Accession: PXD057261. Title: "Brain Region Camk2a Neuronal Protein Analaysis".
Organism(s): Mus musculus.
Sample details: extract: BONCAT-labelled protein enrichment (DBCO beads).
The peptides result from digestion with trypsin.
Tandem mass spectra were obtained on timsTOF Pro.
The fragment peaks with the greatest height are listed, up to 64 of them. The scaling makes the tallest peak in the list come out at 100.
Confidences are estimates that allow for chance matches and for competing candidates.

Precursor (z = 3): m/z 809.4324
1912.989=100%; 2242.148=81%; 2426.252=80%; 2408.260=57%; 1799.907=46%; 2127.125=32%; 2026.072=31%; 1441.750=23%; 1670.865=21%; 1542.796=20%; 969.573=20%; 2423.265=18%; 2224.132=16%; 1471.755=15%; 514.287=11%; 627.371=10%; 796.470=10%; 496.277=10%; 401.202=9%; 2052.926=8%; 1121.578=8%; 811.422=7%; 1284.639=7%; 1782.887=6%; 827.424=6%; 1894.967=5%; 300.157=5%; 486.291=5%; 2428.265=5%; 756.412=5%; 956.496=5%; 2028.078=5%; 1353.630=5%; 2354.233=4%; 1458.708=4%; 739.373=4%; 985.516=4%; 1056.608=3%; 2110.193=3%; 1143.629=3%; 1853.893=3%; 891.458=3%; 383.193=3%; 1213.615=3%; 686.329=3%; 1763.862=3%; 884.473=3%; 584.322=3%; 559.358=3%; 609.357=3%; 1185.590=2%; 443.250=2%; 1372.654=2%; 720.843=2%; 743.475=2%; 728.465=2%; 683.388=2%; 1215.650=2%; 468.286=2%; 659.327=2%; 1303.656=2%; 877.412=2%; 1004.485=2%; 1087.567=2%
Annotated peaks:
728.47 y6
1087.57 y9
1441.75 y12
1542.80 y13
1670.87 y14
1799.91 y15
1912.99 y16
2026.07 y17
2127.13 y18
2242.15 y19
1121.58 y19^2
300.16 b3
401.20 b4
514.29 b5
627.37 b6
756.41 b7
884.47 b8
985.52 b9
827.42 y14-NH3^2
1782.89 y15-NH3
891.46 y15-H2O^2
1894.97 y16-H2O
2224.13 y19-H2O
383.19 b4-H2O
496.28 b5-H2O
609.36 b6-H2O
486.29 a5
443.25 int(LDTL)
Best candidate: ALDTLLEQTPKEDDEQQVIIK (99%)
Modifications: none
Elemental formula: C105H176N26O39
Calculated monoisotopic mass: 2425.2588 Da
Precursor mass error: +6.8 ppm
Share of listed intensity explained: 61%
Backbone bonds with an ion: 10 of 20
Precursor neutral mass: 2425.275 Da
Residues whose order the peaks leave open: A1-L2, P10-E12, D13-E15, Q16-K21
Probably mixed in: GLRQEVIC(+57.02)PC(+57.02)ASSPEALTVAIR [z=3] - y5 559.36, b6 683.39, y7 743.48, b7 796.47, b8 956.50, y9 969.57, y10 1056.61, y14 1471.76